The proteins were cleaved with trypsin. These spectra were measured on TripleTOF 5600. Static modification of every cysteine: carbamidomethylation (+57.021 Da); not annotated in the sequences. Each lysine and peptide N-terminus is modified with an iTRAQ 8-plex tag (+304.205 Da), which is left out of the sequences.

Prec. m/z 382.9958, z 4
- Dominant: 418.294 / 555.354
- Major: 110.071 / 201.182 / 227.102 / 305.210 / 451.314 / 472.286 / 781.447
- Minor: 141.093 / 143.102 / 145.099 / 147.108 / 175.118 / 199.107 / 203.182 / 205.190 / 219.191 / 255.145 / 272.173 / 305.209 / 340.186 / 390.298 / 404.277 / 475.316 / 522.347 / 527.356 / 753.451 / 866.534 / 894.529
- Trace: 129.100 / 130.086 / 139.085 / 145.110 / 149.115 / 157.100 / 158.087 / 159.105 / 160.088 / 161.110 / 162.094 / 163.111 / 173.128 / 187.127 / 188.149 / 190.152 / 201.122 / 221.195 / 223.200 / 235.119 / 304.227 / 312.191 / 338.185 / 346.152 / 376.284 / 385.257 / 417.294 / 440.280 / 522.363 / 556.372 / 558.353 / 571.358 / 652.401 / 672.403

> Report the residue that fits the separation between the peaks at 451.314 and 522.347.
A gap of 71.033 fits alanine (A), residue mass 71.037.

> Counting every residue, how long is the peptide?
8 residues long.

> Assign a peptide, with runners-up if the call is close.
#1 IHPELLAK [99%]

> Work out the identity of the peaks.
- y1, 451.31
- y2, 522.35
- b1, 418.29
- b2, 555.35
- b3, 652.40
- b4, 781.45
- b5, 894.53
- a1, 390.30
- a2, 527.36
- a4, 753.45
- a5, 866.53
- PEL internal, 340.19
- imm(H), 110.07
- intact tag, 305.21